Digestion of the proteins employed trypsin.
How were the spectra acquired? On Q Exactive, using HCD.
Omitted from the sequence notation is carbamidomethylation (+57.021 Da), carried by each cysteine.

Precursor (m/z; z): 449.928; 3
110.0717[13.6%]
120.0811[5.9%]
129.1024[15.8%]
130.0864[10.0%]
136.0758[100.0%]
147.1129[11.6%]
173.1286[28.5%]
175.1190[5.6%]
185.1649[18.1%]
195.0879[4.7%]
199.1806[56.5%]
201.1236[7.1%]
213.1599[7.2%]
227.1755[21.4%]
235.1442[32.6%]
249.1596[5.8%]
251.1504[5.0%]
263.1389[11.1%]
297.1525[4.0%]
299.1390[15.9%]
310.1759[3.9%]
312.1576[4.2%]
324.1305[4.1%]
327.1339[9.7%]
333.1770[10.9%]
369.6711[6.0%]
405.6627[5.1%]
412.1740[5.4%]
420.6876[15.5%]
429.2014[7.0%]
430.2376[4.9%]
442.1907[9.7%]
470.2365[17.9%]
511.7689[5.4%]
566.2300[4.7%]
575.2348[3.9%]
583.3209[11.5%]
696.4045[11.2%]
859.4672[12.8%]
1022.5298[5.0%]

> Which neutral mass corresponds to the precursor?
The calculation (m/z − 1.00728) × 3 returns 1346.762 Da.

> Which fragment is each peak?
147.1129: y1, 333.1770: y3, 470.2365: y4, 583.3209: y5, 696.4045: y6, 859.4672: y7, 430.2376: y7 2+, 1022.5298: y8, 511.7689: y8 2+, 227.1755: b2, 129.1024: y1-H2O, 130.0864: y1-NH3, 199.1806: a2, 185.1649: internal LV-CO, 195.0879: internal HG, 213.1599: internal LV, 235.1442: internal VY-CO, 251.1504: internal LH, 263.1389: internal VY, 299.1390: internal YY-CO, 324.1305: internal HGE, 327.1339: internal YY, 110.0717: H immonium, 136.0758: Y immonium

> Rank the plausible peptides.
LLVYYILHGEK
Chance of being right: 0.99
Not ruled out: -